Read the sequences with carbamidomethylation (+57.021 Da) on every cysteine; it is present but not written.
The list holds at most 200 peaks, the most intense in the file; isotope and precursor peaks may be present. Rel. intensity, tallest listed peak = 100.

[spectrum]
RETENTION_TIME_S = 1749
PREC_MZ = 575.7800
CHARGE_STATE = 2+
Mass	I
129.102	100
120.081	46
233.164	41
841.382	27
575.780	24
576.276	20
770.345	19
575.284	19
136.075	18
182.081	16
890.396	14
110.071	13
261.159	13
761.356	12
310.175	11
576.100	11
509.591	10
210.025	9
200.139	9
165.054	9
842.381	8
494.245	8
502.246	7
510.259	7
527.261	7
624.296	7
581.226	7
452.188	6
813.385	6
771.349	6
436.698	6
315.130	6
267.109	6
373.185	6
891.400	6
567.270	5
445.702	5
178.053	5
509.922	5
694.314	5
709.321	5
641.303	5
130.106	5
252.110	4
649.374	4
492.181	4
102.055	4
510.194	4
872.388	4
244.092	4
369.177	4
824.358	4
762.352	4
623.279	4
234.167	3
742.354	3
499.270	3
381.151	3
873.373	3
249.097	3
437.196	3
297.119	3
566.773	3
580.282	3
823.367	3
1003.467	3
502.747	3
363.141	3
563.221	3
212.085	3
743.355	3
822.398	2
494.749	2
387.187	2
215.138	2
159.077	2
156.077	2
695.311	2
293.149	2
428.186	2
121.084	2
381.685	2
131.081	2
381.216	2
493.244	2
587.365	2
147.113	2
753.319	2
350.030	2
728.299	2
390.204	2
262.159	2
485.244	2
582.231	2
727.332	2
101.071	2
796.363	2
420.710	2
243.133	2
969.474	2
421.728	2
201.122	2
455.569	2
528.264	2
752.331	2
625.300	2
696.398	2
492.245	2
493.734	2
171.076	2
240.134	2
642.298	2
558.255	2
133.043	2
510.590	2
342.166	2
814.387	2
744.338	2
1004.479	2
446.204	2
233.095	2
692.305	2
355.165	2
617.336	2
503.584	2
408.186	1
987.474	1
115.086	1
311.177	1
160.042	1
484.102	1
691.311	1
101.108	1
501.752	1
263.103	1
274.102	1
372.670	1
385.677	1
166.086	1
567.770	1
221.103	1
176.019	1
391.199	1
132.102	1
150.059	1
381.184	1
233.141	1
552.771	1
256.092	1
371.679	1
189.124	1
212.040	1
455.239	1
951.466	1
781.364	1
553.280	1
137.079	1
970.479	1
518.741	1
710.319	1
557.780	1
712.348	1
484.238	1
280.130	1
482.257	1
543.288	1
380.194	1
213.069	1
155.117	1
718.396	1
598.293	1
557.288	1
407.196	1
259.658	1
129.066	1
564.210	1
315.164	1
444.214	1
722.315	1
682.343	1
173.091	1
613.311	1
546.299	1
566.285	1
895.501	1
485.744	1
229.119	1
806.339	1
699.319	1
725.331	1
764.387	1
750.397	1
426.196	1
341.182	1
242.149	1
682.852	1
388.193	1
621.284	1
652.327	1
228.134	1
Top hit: FLEHNEAKY
Estimated confidence: 99%
Also possible: n/a
Modifications: none
Molecular formula: C53H75N13O16
Monoisotopic mass: 1149.5455 Da
Precursor error: -0.0 ppm
Explained intensity: 54%
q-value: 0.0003
Source protein: Transmembrane anterior posterior transformation protein 1 homolog (TAPT1, Q6NXT6)
Protein's organism: Homo sapiens
Stretches of unproven order: none
Marked peaks: immonium K at 101.11, immonium E at 102.06, immonium H at 110.07, immonium F at 120.08, immonium F M+1 at 121.08, immonium Y at 136.08, immonium Y M+1 at 137.08, y1 at 182.08, int AK at 200.14, int LE-CO at 215.14, a2 at 233.16, a2 M+1 at 234.17, int LE at 243.13, int NE at 244.09, int EH-H2O at 249.10, int HN at 252.11, b2 at 261.16, int EH at 267.11, y2-NH3 at 293.15, int NEA-H2O at 297.12, y2 at 310.18, y2 M+1 at 311.18, int NEA at 315.13, int EHN-H2O at 363.14, y6-NH3 2+ at 372.67, int LEH at 380.19, int EHN at 381.15, y6 2+ at 381.18, y3 at 381.22, b6 2+ at 385.68, b3 at 390.20, y7-H2O 2+ at 436.70, y7-H2O 2+ M+1 at 437.20, y7 2+ at 445.70, y7 2+ M+1 at 446.20, int HNEA at 452.19, b8 2+ at 485.24, b8 2+ M+1 at 485.74, y4-H2O at 492.25, y8-H2O 2+ at 493.24, y8-NH3 2+ at 493.73, y8 2+ at 502.25, y8 2+ M+1 at 502.75, int EHNE at 510.19, y4 at 510.26, b4 at 527.26, b4 M+1 at 528.26, precursor-H2O 2+ at 566.77, precursor-NH3 2+ at 567.27, precursor-NH3 2+ M+1 at 567.77, precursor 2+ at 575.78, a5 at 613.31, y5 at 624.30, y5 M+1 at 625.30, b5 at 641.30, a6 at 742.35, a6 M+1 at 743.36, y6-NH3 at 744.34, b6-H2O at 752.33, b6-NH3 at 753.32, y6 at 761.36, b6 at 770.35, b6 M+1 at 771.35, a7 at 813.39, a7 M+1 at 814.39, b7-H2O at 823.37, b7-NH3 at 824.36, b7 at 841.38, b7 M+1 at 842.38, y7-H2O at 872.39, y7-NH3 at 873.37, y7 at 890.40, y7 M+1 at 891.40, b8-H2O at 951.47, b8 at 969.47, b8 M+1 at 970.48

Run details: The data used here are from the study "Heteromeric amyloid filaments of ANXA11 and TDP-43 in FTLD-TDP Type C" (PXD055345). The sample was prepared from Homo sapiens. Sample details: material: prefrontal cortex, sarkosyl-insoluble filament extract; clinical group: FTLD-TDP type C; extract: sarkosyl-insoluble, chymotrypsin digest; fraction: 1. The protease here was chymotrypsin. Instrument: Q Exactive Plus (fragmentation by HCD).